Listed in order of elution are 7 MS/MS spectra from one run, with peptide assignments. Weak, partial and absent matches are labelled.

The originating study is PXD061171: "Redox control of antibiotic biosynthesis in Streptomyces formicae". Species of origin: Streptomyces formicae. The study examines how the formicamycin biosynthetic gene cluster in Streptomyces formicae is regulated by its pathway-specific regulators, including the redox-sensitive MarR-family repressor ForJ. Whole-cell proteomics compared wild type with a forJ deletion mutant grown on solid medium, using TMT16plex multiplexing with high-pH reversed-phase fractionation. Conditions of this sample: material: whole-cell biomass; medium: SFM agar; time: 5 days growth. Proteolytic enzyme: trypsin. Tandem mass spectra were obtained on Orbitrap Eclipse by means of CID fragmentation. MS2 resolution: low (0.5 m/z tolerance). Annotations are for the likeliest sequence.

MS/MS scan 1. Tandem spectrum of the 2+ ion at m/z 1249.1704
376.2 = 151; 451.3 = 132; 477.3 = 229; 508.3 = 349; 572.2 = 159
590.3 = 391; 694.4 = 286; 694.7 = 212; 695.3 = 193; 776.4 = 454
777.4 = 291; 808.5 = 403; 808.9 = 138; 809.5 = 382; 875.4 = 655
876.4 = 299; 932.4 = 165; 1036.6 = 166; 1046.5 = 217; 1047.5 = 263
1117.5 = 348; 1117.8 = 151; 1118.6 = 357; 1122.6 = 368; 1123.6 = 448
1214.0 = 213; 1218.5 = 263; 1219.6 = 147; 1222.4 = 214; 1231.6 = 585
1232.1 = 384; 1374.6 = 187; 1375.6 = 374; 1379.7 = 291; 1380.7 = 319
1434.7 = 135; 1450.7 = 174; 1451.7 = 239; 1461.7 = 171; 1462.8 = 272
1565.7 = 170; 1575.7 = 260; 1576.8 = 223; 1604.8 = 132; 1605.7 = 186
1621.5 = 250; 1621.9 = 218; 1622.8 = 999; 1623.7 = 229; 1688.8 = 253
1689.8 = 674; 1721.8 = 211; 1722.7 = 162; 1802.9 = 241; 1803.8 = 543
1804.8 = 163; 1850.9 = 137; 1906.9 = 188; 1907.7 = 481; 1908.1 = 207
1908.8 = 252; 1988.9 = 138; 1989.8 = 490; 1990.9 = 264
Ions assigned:
451.3 → y(1)
508.3 → y(2)
694.4 → y(3)
1036.6 → y(6)
1123.6 → y(7)
1380.7 → y(9)
1451.7 → y(10)
1565.7 → y(11)
1622.8 → y(12)
1721.8 → y(13)
1850.9 → y(14)
1907.7 → y(15)
376.2 → b(1)
477.3 → b(2)
590.3 → b(3)
776.4 → b(5)
875.4 → b(6)
932.4 → b(7)
1046.5 → b(8)
1117.5 → b(9)
1374.6 → b(11)
1461.7 → b(12)
1575.7 → b(13)
1688.8 → b(14)
1803.8 → b(15)
1989.8 → b(16)
1434.7 → y(10)-NH3
1604.8 → y(12)-H2O
1605.7 → y(12)-NH3
572.2 → b(3)-H2O
777.4 → b(5) 13C
876.4 → b(6) 13C
1576.8 → b(13) 13C
1623.7 → y(12) 13C
1722.7 → y(13) 13C
1804.8 → b(15) 13C
1990.9 → b(16) 13C
Suggested sequence: [TMTpro]-ATIGEVGNAEQSNIN[Deamidated]WGK[TMTpro]
Confidence in the match: very weak
Other candidates: [TMTpro]-ATIGEVGNAEQSN[Deamidated]INWGK[TMTpro] - very weak; [TMTpro]-ATIGEVGNAEQSNINWGK[TMTpro] picked at isotope +1 - very weak; [TMTpro]-ATIGEVGN[Deamidated]AEQSNINWGK[TMTpro] - very weak
Deamidation and a 13C precursor both add about 1 Da.

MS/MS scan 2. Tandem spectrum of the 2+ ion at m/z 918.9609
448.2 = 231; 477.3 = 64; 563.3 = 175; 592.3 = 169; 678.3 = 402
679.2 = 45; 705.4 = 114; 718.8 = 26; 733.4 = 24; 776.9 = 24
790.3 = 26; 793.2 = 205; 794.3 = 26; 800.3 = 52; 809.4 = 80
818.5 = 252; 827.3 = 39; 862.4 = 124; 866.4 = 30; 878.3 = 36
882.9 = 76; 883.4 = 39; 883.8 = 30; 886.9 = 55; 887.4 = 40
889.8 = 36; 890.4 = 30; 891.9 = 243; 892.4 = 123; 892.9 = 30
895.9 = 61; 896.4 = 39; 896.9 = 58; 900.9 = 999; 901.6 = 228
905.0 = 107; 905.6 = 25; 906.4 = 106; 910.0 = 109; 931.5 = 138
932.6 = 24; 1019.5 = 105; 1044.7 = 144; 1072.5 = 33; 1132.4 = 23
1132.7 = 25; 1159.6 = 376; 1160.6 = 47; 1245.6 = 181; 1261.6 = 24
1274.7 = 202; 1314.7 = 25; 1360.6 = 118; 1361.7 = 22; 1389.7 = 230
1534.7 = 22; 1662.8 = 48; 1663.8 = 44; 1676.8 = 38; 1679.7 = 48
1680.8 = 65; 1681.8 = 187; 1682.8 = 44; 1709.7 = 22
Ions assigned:
448.2 → y(4)
563.3 → y(5)
678.3 → y(6)
793.2 → y(7)
906.4 → y(8)
1019.5 → y(9)
1132.4 → y(10)
1245.6 → y(11)
1360.6 → y(12)
477.3 → b(2)
592.3 → b(3)
705.4 → b(4)
818.5 → b(5)
931.5 → b(6)
1044.7 → b(7)
1159.6 → b(8)
1274.7 → b(9)
1389.7 → b(10)
1662.8 → b(13)
800.3 → b(5)-H2O
910.0 → precursor-H2O(2+)
679.2 → y(6) 13C
794.3 → y(7) 13C
932.6 → b(6) 13C
1160.6 → b(8) 13C
1663.8 → b(13) 13C
Suggested sequence: [TMTpro]-GDDLIILN[Deamidated]DDGSER
Confidence in the match: very strong
Other candidates: none

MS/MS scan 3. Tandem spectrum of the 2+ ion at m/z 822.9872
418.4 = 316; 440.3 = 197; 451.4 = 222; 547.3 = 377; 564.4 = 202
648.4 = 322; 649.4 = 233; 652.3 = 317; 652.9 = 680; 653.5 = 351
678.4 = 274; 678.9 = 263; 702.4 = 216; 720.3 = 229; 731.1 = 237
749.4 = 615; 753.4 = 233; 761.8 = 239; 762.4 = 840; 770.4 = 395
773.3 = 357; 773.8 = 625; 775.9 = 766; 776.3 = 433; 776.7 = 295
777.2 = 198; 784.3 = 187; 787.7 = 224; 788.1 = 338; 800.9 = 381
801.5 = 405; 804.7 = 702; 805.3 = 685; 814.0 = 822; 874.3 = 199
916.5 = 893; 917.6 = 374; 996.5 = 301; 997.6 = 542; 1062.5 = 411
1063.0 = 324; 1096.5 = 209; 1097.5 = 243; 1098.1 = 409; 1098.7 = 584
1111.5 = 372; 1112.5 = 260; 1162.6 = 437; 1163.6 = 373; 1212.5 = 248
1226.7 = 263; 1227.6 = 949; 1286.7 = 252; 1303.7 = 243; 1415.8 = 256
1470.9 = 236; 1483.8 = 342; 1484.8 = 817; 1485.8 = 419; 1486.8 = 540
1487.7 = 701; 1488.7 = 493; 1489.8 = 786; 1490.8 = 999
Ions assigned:
997.6 → y(9)
1098.7 → y(10)
1227.6 → y(11)
418.4 → b(1)
547.3 → b(2)
648.4 → b(3)
874.3 → b(5)
1286.7 → b(9)
1470.9 → b(11)
753.4 → y(7)-H2O
814.0 → precursor-H2O(2+)
Suggested sequence: [TMTpro]-IETPQ[Deamidated]GLLELAR
Confidence in the match: very weak
Other candidates: [TMTpro]-IETPQGLLELAR picked at isotope +1 - very weak; [TMTpro]-LEGQLARVLADR - very weak

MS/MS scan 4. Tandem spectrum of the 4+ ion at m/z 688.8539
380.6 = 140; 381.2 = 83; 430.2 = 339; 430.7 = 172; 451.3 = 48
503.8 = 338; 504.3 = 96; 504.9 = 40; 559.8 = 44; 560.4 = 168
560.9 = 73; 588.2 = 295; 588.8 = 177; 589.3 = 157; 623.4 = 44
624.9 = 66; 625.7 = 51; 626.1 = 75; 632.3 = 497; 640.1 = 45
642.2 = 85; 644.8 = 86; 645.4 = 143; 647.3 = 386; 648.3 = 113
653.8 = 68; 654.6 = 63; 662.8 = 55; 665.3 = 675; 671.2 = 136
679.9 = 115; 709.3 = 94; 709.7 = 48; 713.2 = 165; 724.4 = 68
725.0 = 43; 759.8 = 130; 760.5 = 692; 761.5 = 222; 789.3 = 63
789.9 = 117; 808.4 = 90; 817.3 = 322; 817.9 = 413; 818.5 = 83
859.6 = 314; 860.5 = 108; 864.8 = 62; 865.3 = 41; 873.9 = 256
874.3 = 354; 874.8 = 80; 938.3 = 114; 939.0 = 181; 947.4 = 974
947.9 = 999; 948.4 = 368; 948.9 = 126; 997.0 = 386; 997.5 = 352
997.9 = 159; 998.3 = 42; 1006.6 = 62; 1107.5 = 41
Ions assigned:
559.8 → y(9)(2+)
588.2 → y(10)(2+)
644.8 → y(11)(2+)
709.3 → y(12)(2+)
759.8 → y(13)(2+)
817.3 → y(14)(2+)
873.9 → y(15)(2+)
947.9 → y(16)(2+)
632.3 → y(16)(3+)
997.0 → y(17)(2+)
665.3 → y(17)(3+)
647.3 → b(3)
760.5 → b(4)
859.6 → b(5)
1006.6 → b(6)
789.9 → b(11)(2+)
430.2 → y(11)(3+) or b(5)(2+)
648.3 → b(3) 13C
761.5 → b(4) 13C
860.5 → b(5) 13C
Suggested sequence: [TMTpro]-IN[Deamidated]NIVFLDTELGDEEDVAERR
Confidence in the match: weak
Other candidates: [TMTpro]-INN[Deamidated]IVFLDTELGDEEDVAERR - weak
These differ only in where the modification sits.

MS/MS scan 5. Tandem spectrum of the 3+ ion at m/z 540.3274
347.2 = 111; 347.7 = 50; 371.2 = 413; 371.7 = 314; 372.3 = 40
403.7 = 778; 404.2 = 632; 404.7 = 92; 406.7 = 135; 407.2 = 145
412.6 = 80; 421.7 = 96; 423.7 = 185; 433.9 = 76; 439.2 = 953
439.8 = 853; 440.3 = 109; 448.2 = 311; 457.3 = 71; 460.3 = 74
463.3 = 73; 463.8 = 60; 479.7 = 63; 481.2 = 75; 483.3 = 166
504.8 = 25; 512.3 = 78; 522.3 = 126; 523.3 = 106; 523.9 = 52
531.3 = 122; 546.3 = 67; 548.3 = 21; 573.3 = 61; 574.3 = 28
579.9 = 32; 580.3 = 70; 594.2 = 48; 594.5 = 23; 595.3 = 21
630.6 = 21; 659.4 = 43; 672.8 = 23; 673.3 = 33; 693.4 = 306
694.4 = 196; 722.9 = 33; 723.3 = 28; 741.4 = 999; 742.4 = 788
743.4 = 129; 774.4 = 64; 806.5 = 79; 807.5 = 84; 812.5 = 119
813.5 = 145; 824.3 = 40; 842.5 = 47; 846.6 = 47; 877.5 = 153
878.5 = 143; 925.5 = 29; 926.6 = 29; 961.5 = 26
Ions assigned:
460.3 → y(4)
573.3 → y(5)
741.4 → y(7)
371.2 → y(7)(2+)
812.5 → y(8)
407.2 → y(8)(2+)
925.5 → y(9)
463.3 → y(9)(2+)
548.3 → y(11)(2+)
693.4 → b(4)
347.2 → b(4)(2+)
806.5 → b(5)
877.5 → b(6)
439.2 → b(6)(2+)
579.9 → b(9)(2+)
574.3 → y(5) 13C
Suggested sequence: [TMTpro]-AFAVIAPALDAVR picked at isotope +1
Confidence in the match: very strong
Other candidates: none

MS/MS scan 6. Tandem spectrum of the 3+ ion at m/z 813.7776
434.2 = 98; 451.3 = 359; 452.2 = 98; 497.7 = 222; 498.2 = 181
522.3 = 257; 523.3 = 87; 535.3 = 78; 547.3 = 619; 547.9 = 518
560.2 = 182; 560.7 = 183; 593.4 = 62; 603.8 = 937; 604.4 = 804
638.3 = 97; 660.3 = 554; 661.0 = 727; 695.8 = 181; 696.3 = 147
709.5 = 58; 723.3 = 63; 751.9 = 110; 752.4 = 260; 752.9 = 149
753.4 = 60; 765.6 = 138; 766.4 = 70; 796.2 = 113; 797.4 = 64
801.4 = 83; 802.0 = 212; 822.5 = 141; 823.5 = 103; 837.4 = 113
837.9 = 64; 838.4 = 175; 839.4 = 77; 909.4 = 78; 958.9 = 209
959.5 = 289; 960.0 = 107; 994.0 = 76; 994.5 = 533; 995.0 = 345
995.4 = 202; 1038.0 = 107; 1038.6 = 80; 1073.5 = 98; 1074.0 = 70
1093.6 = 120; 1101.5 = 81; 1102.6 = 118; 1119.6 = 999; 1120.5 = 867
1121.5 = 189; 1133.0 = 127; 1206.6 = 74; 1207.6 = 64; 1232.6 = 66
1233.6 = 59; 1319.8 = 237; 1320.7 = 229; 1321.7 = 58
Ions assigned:
434.2 → y(4)
535.3 → y(5)
723.3 → y(7)
838.4 → y(8)
909.4 → y(9)
1119.6 → y(11)
560.7 → y(11)(2+)
1232.6 → y(12)
994.5 → b(7)
1093.6 → b(8)
547.3 → b(8)(2+)
1206.6 → b(9)
603.8 → b(9)(2+)
1319.8 → b(10)
660.3 → b(10)(2+)
765.6 → b(12)(2+)
801.4 → b(13)(2+)
1133.0 → b(20)(2+)
1102.6 → y(11)-NH3
994.0 → b(17)-H2O(2+)
839.4 → y(8) 13C
1120.5 → y(11) 13C
1207.6 → b(9) 13C
1233.6 → y(12) 13C
1320.7 → b(10) 13C
Suggested sequence: [TMTpro]-LGGDEFAVLLPIADSTTSATR picked at isotope +1
Confidence in the match: strong
Other candidates: none

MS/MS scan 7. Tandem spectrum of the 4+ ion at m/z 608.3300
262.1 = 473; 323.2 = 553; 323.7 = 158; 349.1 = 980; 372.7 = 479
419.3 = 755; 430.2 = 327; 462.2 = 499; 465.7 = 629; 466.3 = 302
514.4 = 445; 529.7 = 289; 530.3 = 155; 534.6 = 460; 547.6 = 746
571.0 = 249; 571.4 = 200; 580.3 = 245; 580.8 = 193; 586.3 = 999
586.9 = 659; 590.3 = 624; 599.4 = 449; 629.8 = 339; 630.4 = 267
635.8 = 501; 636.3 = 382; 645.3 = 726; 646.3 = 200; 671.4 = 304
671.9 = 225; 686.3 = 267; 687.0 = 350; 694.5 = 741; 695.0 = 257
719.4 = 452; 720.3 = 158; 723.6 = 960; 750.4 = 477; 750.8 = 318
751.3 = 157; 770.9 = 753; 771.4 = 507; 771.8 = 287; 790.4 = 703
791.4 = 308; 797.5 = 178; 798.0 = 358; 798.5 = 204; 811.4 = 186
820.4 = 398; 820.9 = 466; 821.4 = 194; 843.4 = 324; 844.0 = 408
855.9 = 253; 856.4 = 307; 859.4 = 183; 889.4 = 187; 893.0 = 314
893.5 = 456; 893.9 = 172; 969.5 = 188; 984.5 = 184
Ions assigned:
262.1 → y(2)
349.1 → y(3)
462.2 → y(4)
590.3 → y(5)
719.4 → y(6)
790.4 → y(7)
889.4 → y(8)
580.3 → y(11)(2+)
629.8 → y(12)(2+)
686.3 → y(13)(2+)
750.4 → y(14)(2+)
843.4 → y(16)(2+)
893.5 → y(17)(2+)
419.3 → b(1)
645.3 → b(3)
859.4 → b(5)
671.4 → b(10)(2+)
770.9 → b(12)(2+)
820.9 → b(13)(2+)
855.9 → b(14)(2+)
984.5 → b(16)(2+)
571.4 → y(11)-H2O(2+)
811.4 → b(13)-H2O(2+)
646.3 → b(3) 13C
720.3 → y(6) 13C
791.4 → y(7) 13C
Suggested sequence: [TMTpro]-NPEVDAQLVAQAVAEQLSSR picked at isotope +1
Confidence in the match: very strong
Other candidates: none